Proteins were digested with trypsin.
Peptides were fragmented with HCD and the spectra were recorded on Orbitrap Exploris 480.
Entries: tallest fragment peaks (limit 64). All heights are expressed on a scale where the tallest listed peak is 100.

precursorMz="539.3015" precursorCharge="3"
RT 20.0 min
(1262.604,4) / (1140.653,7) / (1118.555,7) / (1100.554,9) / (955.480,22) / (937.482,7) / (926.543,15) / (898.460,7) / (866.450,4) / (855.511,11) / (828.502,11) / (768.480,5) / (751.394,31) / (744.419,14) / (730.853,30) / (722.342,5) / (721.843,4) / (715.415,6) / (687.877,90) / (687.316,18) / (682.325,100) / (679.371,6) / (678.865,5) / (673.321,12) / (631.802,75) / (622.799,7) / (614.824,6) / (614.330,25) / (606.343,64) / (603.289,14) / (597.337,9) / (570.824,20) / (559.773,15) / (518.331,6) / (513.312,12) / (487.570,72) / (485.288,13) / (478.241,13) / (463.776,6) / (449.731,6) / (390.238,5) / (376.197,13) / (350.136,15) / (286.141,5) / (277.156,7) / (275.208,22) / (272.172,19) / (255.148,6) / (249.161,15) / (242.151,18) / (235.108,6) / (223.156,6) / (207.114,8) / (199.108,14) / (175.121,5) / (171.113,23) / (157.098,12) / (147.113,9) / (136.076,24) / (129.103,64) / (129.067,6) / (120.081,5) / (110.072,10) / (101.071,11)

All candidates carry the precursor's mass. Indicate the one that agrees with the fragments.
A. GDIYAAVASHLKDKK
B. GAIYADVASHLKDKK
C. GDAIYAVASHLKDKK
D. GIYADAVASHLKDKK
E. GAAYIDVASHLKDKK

The answer is B, GAIYADVASHLKDKK.

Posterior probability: 99%
Interpreted peaks: 687.877 is y12++, 129.103 is y1-H2O+, 606.343 is y11++, 136.076 is imm Y, 275.208 is y2+, 570.824 is y10++, 242.151 is b3+, 926.543 is y8+, 350.136 is int(YAD), 744.419 is y13++, 513.312 is y9++, 101.071 is a2+, 855.511 is y7+, 110.072 is imm H, 147.113 is y1+, 597.337 is y11-H2O++, 1140.653 is y10+, 679.371 is y12-NH3++, 129.067 is b2+, 463.776 is y8++, 518.331 is y4+, 678.865 is y12-H2O++, 390.238 is y3+, 768.480 is y6+, 286.141 is int(ADV)
Probably co-isolated: GVPTGSYGFHENVPR (3+, m/z 539.60): 157.098 is b2+, 175.121 is y1+, 272.172 is y2+, 485.288 is y4+, 614.330 is y5+, 751.394 is y6+, 898.460 is y7+, 955.480 is y8+, 1262.604 is y11+